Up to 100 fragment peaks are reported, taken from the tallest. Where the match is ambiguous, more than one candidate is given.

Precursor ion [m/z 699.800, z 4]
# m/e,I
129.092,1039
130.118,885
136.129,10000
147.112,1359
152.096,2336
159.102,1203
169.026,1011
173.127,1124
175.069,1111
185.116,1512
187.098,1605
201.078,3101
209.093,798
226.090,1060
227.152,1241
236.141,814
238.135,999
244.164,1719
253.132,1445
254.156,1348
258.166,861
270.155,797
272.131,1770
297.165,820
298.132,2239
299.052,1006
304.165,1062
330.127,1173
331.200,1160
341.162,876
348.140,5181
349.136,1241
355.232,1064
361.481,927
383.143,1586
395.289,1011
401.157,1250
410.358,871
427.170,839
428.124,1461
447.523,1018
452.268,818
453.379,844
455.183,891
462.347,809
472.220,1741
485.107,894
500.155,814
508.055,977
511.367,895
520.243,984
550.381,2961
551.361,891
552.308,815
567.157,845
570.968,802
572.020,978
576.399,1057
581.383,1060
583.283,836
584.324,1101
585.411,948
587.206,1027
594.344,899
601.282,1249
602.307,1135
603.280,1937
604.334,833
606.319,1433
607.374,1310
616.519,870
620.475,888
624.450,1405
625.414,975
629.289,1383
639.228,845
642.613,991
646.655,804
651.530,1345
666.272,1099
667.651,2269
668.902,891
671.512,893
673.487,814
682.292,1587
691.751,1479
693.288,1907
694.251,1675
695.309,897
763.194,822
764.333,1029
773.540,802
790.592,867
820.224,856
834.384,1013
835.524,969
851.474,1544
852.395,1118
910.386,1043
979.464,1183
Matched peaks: no assignments
Proposed sequence: unidentified
Measured neutral mass: 2795.171 Da

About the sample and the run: Sample origin: Mus musculus. The experiment used Orbitrap Fusion Lumos as its mass spectrometer.